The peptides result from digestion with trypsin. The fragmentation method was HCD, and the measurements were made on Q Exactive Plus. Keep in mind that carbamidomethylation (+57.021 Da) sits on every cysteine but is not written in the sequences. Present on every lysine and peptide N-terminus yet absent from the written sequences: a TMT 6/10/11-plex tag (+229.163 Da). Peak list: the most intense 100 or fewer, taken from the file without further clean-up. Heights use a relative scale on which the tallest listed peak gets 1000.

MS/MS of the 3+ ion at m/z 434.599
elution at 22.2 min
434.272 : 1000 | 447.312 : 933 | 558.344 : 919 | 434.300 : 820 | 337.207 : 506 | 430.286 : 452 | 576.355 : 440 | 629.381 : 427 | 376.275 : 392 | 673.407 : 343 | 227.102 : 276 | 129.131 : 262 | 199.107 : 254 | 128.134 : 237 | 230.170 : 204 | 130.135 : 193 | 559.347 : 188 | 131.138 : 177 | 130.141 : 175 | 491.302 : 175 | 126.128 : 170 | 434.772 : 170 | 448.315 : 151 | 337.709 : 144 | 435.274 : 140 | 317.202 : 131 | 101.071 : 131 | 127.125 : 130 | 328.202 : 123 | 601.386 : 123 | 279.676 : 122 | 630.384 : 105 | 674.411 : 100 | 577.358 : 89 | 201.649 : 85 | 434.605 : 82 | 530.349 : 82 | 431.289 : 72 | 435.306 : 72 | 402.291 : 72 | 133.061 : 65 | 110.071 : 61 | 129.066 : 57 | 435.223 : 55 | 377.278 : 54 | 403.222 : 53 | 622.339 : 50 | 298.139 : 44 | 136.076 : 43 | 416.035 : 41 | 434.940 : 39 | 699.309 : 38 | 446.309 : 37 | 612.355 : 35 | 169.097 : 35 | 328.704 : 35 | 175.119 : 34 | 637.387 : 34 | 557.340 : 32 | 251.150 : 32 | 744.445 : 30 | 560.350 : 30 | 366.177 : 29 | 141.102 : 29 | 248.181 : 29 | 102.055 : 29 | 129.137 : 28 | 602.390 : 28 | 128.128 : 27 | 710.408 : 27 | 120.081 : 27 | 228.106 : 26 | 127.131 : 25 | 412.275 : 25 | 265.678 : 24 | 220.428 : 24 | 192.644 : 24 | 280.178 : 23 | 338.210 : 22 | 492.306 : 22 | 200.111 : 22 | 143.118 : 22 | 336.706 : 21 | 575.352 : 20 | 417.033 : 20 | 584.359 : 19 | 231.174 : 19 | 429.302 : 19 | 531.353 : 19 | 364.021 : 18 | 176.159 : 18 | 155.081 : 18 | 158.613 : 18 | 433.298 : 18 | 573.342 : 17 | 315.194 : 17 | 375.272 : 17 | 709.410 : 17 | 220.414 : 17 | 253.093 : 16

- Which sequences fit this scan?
  SIQAPEAK
How sure: 0.99

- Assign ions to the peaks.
  376.28 y_1, 447.31 y_2, 576.36 y_3, 673.41 y_4, 337.21 y_4 2+, 744.45 y_5, 317.20 b_1, 430.29 b_2, 558.34 b_3, 629.38 b_4, 429.30 y_2-H2O, 279.68 y_3-H2O 2+, 328.20 y_4-H2O 2+, 412.28 b_2-H2O, 612.36 b_4-NH3, 709.41 b_5-NH3, 402.29 a_2, 530.35 a_3, 601.39 a_4, 141.10 AP-CO internal, 169.10 AP internal, 199.11 PE-CO internal, 227.10 PE internal, 298.14 APE internal, 101.07 Imm-Q, 102.06 Imm-E, 230.17 intact tag, 126.13 reporter, 127.13 reporter, 127.13 reporter, 128.13 reporter, 128.13 reporter, 129.13 reporter, 129.14 reporter, 130.14 reporter, 130.14 reporter, 131.14 reporter, 200.11 PE-CO internal iso1, 228.11 PE internal iso1, 231.17 intact tag iso1, 280.18 y_3-H2O 2+ iso1, 328.70 y_4-H2O 2+ iso1, 337.71 y_4 2+ iso1, 338.21 y_4 2+ iso2, 377.28 y_1 iso1, 431.29 b_2 iso1, 448.32 y_2 iso1, 531.35 a_3 iso1, 559.35 b_3 iso1, 560.35 b_3 iso2, 577.36 y_3 iso1, 602.39 a_4 iso1, 630.38 b_4 iso1, 674.41 y_4 iso1